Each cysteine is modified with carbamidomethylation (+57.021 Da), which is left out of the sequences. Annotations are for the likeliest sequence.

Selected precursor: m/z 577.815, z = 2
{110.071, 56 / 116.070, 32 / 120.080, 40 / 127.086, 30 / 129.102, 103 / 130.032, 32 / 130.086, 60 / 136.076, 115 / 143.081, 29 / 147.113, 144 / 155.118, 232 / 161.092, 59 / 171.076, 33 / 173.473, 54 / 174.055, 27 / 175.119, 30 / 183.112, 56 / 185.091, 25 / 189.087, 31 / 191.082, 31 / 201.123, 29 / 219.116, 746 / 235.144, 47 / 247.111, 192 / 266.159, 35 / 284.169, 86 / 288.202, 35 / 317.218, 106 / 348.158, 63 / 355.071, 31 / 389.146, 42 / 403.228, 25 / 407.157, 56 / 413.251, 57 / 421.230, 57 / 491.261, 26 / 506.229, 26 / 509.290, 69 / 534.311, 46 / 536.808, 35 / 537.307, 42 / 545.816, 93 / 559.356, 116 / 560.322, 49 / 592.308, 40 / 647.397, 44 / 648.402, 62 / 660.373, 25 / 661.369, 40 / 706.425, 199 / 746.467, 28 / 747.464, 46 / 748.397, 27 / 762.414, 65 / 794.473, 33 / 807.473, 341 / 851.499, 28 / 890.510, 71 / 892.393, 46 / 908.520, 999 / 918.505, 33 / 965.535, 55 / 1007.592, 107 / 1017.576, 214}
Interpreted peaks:
  120.080 imm. F
  129.102 y1-H2O
  130.086 y1-NH3
  147.113 y1
  183.112 b2-CH4SO
  201.123 internal VT
  219.116 a2
  247.111 b2
  317.218 y3
  348.158 b3
  413.251 internal K[GG]GI
  491.261 internal TFK[GG]
  545.816 parent-CH4SO++
  559.356 y4
  560.322 internal FK[GG]GI
  592.308 internal TTFK[GG]
  706.425 y5
  807.473 y6
  890.510 y7-H2O
  908.520 y7
  1007.592 y8
Best match: M[Oxidation]VTTFK[GG]GIK
ID confidence: very high, 99%
Share of listed intensity explained: 62%; Cleavages seen: 7 of 8; Protein: Fatty acid-binding protein, liver (Fabp1, P12710); Species: Mus musculus; Order not fixed by the main ion series: G7-I8

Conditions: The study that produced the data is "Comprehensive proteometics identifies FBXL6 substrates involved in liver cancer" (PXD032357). Derived from Mus musculus. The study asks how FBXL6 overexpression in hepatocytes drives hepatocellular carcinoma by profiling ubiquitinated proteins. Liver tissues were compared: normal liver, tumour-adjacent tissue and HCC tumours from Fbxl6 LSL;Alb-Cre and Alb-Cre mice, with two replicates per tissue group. Sample conditions: material: liver tissue; health: hepatocellular carcinoma. Digested with trypsin. The peptide ions were fragmented by HCD; the mass spectrometer was Orbitrap Fusion.